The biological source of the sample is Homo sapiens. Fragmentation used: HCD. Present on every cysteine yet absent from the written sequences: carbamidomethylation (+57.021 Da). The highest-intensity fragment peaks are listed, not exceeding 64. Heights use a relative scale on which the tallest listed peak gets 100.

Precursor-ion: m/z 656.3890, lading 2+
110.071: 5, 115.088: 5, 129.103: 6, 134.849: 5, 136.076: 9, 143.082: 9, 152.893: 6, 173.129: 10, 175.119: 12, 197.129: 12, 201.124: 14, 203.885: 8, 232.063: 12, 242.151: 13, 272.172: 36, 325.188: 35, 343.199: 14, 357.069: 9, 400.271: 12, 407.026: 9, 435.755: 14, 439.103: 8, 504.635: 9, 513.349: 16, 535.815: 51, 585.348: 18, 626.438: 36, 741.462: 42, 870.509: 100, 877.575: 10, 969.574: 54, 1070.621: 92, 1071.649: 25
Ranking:
  AAVTVEDLIKPR 99%
Modified residues: none
Chemical formula: C58H102N16O18
Bonds covered: 10 of 11
From protein: Sodium/iodide cotransporter (SLC5A5, Q92911)
Residues: 363-374
Observed mass: 1310.763 Da
Order not fixed by the main ion series: none
Peak labels: y1 = 175.119, y2 = 272.172, y3 = 400.271, y4 = 513.349, y5 = 626.438, y6 = 741.462, y7 = 870.509, y7++ = 435.755, y8 = 969.574, y9 = 1070.621, y9++ = 535.815, y10++ = 585.348, b2 = 143.082, b3 = 242.151, b4 = 343.199, b4-H2O = 325.188, a2 = 115.088, int(VT-CO) = 173.129, int(VT) = 201.124